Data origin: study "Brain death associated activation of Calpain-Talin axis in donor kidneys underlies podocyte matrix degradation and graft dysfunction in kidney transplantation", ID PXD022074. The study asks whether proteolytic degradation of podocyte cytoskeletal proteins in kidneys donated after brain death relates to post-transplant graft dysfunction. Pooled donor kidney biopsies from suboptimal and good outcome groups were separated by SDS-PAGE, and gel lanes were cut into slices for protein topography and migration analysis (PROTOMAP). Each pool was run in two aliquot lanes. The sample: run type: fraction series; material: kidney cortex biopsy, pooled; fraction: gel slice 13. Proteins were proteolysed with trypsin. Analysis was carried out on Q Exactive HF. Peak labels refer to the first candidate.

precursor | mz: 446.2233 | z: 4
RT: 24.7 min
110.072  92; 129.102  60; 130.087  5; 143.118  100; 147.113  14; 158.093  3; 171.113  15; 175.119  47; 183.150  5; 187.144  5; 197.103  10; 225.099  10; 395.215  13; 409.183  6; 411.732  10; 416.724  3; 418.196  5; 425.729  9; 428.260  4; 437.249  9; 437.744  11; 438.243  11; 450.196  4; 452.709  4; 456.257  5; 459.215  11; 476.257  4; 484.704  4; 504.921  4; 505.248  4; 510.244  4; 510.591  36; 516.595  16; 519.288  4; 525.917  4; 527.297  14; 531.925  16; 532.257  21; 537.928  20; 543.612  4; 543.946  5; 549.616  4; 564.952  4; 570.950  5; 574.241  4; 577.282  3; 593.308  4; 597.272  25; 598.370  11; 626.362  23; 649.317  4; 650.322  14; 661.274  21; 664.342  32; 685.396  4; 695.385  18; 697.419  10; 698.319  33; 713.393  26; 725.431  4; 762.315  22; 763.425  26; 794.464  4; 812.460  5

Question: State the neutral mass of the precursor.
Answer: A neutral mass of 1780.864 Da follows from (m/z − 1.00728) × 4.

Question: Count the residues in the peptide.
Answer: 16 residues in total.

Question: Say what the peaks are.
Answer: 175.119 (y1); 459.215 (y3); 574.241 (y4); 661.274 (y5); 762.315 (y6); 450.196 (y7 2+); 537.928 (y14 3+); 570.950 (y15 3+); 171.113 (b2); 626.362 (b6); 158.093 (y1-NH3); 395.215 (y3-CH4SO); 510.244 (y4-CH4SO); 597.272 (y5-CH4SO); 698.319 (y6-CH4SO); 418.196 (y7-CH4SO 2+); 484.704 (y8-H2O 2+); 143.118 (a2); 598.370 (a6); 456.257 (int GRLE); 110.072 (imm(H))

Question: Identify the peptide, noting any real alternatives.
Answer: AVGRLEAVSHTSDM[+15.9949]HR (99%)

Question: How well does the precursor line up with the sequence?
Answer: Theory gives m/z 446.2232; the error is then +0.1 ppm.